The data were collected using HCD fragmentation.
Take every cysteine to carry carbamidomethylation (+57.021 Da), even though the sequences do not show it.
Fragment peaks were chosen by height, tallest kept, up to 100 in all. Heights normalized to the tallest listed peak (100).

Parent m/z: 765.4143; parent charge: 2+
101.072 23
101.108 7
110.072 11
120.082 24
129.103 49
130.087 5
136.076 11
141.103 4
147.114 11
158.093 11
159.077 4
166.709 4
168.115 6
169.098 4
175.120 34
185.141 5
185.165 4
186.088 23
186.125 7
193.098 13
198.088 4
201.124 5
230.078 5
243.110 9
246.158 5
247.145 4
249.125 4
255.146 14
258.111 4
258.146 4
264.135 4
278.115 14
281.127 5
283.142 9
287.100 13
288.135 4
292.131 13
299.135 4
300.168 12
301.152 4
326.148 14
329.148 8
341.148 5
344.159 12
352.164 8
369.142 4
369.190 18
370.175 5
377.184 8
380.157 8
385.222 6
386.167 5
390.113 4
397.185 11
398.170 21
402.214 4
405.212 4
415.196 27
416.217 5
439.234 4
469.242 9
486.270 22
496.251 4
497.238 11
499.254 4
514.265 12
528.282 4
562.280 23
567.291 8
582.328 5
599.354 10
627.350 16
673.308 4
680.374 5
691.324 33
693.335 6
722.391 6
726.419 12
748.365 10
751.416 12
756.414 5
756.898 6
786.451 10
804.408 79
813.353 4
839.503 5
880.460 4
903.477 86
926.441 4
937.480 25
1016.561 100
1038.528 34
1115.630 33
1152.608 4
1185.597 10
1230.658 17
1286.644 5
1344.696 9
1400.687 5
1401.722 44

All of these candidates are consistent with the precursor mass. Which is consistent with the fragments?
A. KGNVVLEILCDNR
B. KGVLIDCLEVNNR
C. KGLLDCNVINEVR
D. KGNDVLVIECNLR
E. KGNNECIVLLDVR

Option D: KGNDVLVIECNLR.

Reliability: 99%
Annotation: 1016.561 = y8, 903.477 = y7, 804.408 = y6, 1401.722 = y12, 175.120 = y1, 691.324 = y5, 1115.630 = y9, 415.196 = b4, 562.280 = y4, 486.270 = a5, 398.170 = b4-NH3, 1230.658 = y10, 627.350 = b6, 287.100 = int GND, 514.265 = b5, 726.419 = b7, 300.168 = b3, 158.093 = y1-NH3, 497.238 = b5-NH3, 397.185 = b4-H2O, 599.354 = a6, 1344.696 = y11, 283.142 = b3-NH3, 329.148 = int NDV, 186.125 = b2, 101.108 = a1, 168.115 = b2-H2O, 756.898 = p-NH3²⁺, 385.222 = y3-NH3, 839.503 = b8, 386.167 = int GNDV, 230.078 = int ND, 756.414 = p-H2O²⁺, 496.251 = b5-H2O, 169.098 = b2-NH3, 673.308 = y5-H2O